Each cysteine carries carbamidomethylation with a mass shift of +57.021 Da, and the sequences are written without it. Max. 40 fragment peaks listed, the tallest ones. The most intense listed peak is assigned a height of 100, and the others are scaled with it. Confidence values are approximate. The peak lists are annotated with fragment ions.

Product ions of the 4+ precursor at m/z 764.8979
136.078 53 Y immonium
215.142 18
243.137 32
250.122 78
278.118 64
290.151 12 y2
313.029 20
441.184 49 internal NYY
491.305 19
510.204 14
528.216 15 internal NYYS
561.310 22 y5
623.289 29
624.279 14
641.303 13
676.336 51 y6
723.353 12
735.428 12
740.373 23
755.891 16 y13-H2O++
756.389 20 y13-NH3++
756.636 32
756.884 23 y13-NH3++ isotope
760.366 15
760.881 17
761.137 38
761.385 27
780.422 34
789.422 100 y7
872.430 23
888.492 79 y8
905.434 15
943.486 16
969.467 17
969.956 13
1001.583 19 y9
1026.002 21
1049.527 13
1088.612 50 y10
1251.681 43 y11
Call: M(ox)PHVPFKLVSTFKNYYSLVLDSALDR
Reliability: 90%
Elemental formula: C142H218N34O39S | Calculated monoisotopic mass: 3055.5841 Da | Precursor error: -7.1 ppm | Matched intensity: 47% | Bonds covered: 8 of 25 | Order not shown by the fragments: M1-Y15, S22-L24, D25-R26

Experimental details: This sample is of Homo sapiens origin. Fragmentation was done with HCD.